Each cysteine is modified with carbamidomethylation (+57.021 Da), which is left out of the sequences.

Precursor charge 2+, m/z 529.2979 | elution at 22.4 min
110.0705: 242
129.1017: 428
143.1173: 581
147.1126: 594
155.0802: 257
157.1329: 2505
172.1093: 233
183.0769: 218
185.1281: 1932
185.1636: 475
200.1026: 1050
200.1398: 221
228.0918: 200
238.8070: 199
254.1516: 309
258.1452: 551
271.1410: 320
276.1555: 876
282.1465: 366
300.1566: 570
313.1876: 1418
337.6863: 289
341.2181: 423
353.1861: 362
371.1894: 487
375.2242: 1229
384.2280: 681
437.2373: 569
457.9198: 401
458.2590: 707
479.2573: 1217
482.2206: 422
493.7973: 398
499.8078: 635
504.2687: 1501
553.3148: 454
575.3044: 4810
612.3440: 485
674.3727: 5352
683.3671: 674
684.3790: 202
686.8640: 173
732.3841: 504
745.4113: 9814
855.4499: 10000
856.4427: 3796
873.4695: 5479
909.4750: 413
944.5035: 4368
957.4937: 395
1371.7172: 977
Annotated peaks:
- 147.1126: y1 +K
- 276.1555: y2 +Q[+0.9840]
- 375.2242: y3 +V
- 504.2687: y4 +E
- 575.3044: y5 +A
- 674.3727: y6 +V
- 337.6863: y6 2+
- 745.4113: y7 +A
- 873.4695: y8 +Q
- 437.2373: y8 2+
- 944.5035: y9 +A
- 185.1281: b2 +LA
- 313.1876: b3 +Q
- 384.2280: b4 +A
- 683.3671: b7 +VAE
- 129.1017: y1-H2O
- 258.1452: y2-H2O
- 855.4499: y8-H2O
- 856.4427: y8-NH3
- 157.1329: a2
- 172.1093: int(AQ-CO)
- 200.1026: int(AQ)
- 271.1410: int(AQA)
- 282.1465: int(VAE-H2O)
- 300.1566: int(VAE)
Ranking: {"LAQAVAEVQ[+0.9840]K": "99%"}
Mods: deamidation on Q9 | Precursor mass error: -0.3 ppm | Intensity explained: 84% | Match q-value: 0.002

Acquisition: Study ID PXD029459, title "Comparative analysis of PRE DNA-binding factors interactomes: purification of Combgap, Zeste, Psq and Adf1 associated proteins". Organism(s): Drosophila melanogaster. Sample conditions: strain: S2 cells; material: nuclear extract; extract: immunoprecipitation eluate. Digestion enzyme: trypsin. Data were collected on Orbitrap Fusion Lumos.